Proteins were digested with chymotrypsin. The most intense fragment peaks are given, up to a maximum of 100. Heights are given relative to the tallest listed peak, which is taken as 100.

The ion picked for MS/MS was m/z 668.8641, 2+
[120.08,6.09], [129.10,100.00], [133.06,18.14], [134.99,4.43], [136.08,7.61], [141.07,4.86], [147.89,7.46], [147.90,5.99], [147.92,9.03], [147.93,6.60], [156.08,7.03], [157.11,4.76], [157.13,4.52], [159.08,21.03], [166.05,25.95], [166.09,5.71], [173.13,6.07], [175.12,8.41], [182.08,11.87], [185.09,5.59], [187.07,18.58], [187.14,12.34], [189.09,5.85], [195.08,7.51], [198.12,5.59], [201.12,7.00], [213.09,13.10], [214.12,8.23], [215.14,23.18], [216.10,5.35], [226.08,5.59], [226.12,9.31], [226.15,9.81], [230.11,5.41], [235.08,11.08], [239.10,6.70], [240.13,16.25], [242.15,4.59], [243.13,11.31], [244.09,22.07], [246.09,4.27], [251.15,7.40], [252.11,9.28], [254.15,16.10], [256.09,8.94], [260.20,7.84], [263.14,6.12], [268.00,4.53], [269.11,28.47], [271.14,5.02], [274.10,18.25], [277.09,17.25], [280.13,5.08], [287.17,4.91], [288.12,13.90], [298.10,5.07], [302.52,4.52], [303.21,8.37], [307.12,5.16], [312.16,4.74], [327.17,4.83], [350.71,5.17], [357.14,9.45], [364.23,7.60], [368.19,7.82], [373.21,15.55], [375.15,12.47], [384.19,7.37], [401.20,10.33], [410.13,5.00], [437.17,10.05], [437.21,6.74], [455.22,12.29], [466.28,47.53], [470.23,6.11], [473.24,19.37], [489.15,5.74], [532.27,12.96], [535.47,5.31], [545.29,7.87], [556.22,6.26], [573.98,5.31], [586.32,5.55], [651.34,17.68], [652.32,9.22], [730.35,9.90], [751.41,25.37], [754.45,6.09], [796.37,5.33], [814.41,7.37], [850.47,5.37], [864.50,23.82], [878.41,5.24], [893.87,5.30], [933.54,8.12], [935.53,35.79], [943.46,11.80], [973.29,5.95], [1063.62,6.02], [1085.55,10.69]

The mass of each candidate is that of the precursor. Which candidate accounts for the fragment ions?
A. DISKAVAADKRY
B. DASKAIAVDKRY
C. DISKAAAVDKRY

B fits best. b and y ion matches: 2 for A, 10 for B and 4 for C.

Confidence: very high, 99%
Labelled peaks: 182.08 = y1 +Y; 466.28 = y3 +KR; 751.41 = y6 +AVD; 864.50 = y7 +I; 935.53 = y8 +A; 1063.62 = y9 +K; 187.07 = b2 +DA; 274.10 = b3 +S; 473.24 = b5 +KA; 586.32 = b6 +I; 256.09 = b3-H2O; 384.19 = b4-H2O; 455.22 = b5-H2O; 159.08 = a2; 287.17 = internal ASK; 136.08 = Y immonium